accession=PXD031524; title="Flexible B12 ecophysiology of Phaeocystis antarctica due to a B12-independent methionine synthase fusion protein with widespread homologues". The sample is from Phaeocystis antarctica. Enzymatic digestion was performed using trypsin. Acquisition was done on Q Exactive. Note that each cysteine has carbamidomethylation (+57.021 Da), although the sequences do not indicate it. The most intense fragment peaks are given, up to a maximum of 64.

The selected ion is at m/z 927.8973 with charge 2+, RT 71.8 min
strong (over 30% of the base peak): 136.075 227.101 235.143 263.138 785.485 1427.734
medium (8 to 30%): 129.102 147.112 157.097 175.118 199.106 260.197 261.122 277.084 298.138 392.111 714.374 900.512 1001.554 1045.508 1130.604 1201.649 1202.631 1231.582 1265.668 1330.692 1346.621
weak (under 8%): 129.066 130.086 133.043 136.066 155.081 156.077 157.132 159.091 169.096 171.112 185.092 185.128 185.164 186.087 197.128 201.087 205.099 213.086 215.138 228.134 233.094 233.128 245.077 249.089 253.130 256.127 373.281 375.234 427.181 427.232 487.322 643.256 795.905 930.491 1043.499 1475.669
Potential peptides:
#1 TMM[Oxidation]EDWDNDDVNLLK | 55%
#2 TM[Oxidation]MEDWDNDDVNLLK | 45%
Neutral mass: 1853.780 Da
Assigned peaks, assuming the first: y9 1045.51, y1 147.11, y10 1231.58, y11 1346.62, y1-H2O 129.10, y2 260.20, y4 487.32, y12 1475.67, a2 205.10, imm W 159.09, y8 930.49, y3 373.28, y1-NH3 130.09, b2 233.09